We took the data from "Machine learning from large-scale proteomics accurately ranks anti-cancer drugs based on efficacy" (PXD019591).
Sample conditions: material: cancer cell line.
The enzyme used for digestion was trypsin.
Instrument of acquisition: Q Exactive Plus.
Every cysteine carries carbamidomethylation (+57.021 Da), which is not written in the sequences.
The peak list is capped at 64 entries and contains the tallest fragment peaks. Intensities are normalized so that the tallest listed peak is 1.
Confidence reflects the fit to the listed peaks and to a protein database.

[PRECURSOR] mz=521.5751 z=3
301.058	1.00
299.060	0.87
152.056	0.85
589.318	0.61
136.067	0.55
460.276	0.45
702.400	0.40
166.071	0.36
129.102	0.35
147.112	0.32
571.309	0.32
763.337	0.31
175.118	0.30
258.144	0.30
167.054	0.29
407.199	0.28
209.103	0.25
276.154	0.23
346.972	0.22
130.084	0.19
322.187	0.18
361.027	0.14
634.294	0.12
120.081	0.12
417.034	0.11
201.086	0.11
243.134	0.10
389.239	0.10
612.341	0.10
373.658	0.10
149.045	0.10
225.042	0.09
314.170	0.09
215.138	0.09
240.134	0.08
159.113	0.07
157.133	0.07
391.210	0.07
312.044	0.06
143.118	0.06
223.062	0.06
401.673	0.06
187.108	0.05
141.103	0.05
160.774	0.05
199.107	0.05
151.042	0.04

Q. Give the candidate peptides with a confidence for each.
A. AHLS(ph)ENELEALEK [very high]

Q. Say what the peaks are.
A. 129.102 y1-H2O; 130.084 y1-NH3; 147.112 y1; 209.103 b2; 258.144 y2-H2O; 276.154 y2; 314.170 internal LEA; 322.187 b3; 389.239 y3; 391.210 b4-H3PO4; 460.276 y4; 571.309 y5-H2O; 589.318 y5; 634.294 b6-H3PO4; 702.400 y6; 763.337 b7-H3PO4

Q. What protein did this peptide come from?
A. RNA-binding protein 10 (RBM10, P98175), residues 794 to 806.

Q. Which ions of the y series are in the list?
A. y1, y2, y3, y4, y5 and y6.

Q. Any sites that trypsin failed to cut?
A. The peptide contains none.

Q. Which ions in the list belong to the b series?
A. b2 and b3.